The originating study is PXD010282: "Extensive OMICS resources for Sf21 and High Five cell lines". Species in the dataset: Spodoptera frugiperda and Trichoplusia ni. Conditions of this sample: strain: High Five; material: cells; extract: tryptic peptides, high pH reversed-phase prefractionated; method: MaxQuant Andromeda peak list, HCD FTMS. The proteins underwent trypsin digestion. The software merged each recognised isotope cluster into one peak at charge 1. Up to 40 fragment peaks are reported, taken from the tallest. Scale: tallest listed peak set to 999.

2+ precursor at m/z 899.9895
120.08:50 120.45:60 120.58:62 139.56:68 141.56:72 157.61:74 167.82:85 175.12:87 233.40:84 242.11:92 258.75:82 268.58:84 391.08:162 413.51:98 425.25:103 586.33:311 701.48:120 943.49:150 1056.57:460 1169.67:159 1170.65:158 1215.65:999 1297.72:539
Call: GPSFIQLIDELPSLNR
Est. probability: 90%
Modifications: none | Theoretical neutral mass: 1797.9625 Da | Precursor mass error: +1.1 ppm | Matched intensity: 44% | Backbone bonds with an ion: 7 of 15 | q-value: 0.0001 | Measured neutral mass: 1797.964 Da | Order not fixed by the main ion series: G1-S3, F4-I5, D9-L11, P12-N15
Ion assignments: 120.08: F immonium; 175.12: y1+; 242.11: b3+; 586.33: y5+; 943.49: y8+; 1056.57: y9+; 1169.67: y10+; 1297.72: y11+